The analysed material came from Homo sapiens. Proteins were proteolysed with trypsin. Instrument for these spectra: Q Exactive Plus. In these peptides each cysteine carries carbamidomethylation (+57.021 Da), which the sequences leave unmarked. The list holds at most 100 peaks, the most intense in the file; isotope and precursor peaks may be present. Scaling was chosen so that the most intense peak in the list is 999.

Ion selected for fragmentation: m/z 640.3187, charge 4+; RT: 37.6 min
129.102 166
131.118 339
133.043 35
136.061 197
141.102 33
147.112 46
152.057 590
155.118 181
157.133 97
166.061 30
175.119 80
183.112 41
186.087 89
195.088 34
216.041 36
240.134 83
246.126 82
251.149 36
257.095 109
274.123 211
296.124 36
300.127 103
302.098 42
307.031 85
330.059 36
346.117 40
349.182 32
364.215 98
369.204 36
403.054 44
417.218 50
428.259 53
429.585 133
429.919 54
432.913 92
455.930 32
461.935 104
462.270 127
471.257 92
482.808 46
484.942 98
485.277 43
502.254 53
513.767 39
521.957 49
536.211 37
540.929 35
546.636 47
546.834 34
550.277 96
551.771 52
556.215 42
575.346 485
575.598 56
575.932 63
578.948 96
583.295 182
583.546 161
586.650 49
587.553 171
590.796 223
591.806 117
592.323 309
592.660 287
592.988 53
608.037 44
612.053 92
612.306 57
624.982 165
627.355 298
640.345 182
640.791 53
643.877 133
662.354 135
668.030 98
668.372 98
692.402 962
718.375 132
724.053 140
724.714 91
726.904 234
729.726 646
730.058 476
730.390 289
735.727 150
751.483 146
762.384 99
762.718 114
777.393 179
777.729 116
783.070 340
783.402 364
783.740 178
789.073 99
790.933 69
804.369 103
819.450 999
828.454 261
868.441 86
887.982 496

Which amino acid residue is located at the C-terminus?
Arginine, written R.

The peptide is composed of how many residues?
The peptide is 23 residues long.

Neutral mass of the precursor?
2557.246 Da, obtained as 4 × (m/z − 1.00728).

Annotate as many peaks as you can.
133.043 → imm C(cam)
175.119 → y1
246.126 → a2
274.123 → b2
346.117 → int. CGQ
428.259 → y4
429.585 → y12+++
429.919 → y12+++ M+1
461.935 → y13+++
462.270 → y13+++ M+1
482.808 → y9++
546.834 → y10++
556.215 → b5-NH3
575.346 → y11++
624.982 → y17+++
643.877 → y12++
692.402 → y13++
726.904 → y14-H3PO4++
751.483 → y7
762.384 → y21+++
762.718 → y21+++ M+1
790.933 → y15-H3PO4++
819.450 → y16-H3PO4++
868.441 → y16++
887.982 → y17-H3PO4++

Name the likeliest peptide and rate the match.
LCGQNLHGQS[+79.9663]PHGQGRPLLPVGR
Conf.: confident

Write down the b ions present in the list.
b2.

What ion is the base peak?
It is y16-H3PO4++ at m/z 819.450: the last 16 residues (GQSPHGQGRPLLPVGR), charge 2+ after loss of phosphoric acid.

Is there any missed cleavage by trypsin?
None present.